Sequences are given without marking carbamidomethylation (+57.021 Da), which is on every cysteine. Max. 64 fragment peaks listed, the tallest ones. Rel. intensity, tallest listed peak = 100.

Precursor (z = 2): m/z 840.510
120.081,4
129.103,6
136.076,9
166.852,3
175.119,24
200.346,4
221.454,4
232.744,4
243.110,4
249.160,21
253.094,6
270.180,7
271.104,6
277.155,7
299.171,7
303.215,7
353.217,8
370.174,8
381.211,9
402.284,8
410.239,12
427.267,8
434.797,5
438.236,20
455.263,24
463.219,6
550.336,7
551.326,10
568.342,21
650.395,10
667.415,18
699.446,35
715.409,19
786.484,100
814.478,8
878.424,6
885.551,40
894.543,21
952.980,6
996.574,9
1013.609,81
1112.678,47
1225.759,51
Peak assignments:
y1: 175.119
y2: 303.215
y3: 402.284
y6: 699.446
y7: 786.484
y8: 885.551
y9: 1013.609
y10: 1112.678
y11: 1225.759
b3: 299.171
b5: 455.263
b6: 568.342
b7: 667.415
b9: 894.543
y9-17: 996.574
b5-17: 438.236
b6-18: 550.336
b6-17: 551.326
b7-17: 650.395
a5: 427.267
int GQG: 243.110
int GVL: 270.180
Call: LGQGVLVQVSPSLVKR [99%]
Theoretical neutral mass: 1679.0094 Da
Matched intensity: 78%
Bonds covered: 10 of 15
Protein: Exosome complex component RRP4 (EXOSC2, Q13868)
Residues: 166-181
Stretches of unproven order: L1-Q3, G4-V5, P11-L13

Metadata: The biological source of the sample is Homo sapiens. Protease used: trypsin. Fragmentation was carried out by HCD.